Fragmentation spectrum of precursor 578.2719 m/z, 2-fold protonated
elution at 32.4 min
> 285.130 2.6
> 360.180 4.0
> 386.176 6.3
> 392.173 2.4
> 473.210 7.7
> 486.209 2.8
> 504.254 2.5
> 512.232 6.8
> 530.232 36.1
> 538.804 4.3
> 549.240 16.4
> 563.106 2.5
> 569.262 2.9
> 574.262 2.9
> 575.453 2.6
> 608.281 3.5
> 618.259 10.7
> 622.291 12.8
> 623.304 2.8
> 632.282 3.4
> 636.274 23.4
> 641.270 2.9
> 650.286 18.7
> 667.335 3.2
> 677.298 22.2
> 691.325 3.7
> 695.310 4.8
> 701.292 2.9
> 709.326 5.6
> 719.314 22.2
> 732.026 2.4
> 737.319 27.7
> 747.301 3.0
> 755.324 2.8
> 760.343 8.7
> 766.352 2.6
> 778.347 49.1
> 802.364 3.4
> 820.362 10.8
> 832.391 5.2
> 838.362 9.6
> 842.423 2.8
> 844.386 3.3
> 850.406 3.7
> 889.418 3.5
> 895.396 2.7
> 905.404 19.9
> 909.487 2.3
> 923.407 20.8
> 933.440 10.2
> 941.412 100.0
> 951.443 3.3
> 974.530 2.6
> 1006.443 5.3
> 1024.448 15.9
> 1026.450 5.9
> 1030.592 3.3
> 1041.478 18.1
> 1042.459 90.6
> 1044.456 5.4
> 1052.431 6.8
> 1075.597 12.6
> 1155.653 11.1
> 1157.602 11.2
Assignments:
y4	530.23
y5	677.30
y6	778.35
y7	941.41
y8	1042.46
b7	850.41
b8	951.44
y6-18	760.34
y7-18	923.41
y8-18	1024.45
b7-18	832.39
b8-18	933.44
prec-18(2+)	569.26
FH internal	285.13
TFH internal	386.18
TFHS internal	473.21
YTFH internal	549.24
Peptide: ITYTFHSTW
ID confidence: 99%
PTMs: none | Elemental formula: C56H74N12O15 | Calculated mass: 1154.5397 Da | Matched intensity: 55% | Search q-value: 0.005 | From protein: Dolichyl-diphosphooligosaccharide--protein glycosyltransferase subunit STT3A (STT3A, P46977) | Stretches of unproven order: H6-S7

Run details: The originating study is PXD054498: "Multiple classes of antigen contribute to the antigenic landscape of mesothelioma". Material from Homo sapiens was analysed. Conditions of this sample: material: pleural effusion cells; clinical group: epithelioid malignant pleural mesothelioma; extract: HLA class I peptides (W6/32 immunoprecipitation). Digestion protocol: none (no protease). Mass spectrometer used: Bruker Daltonics timsTOF series.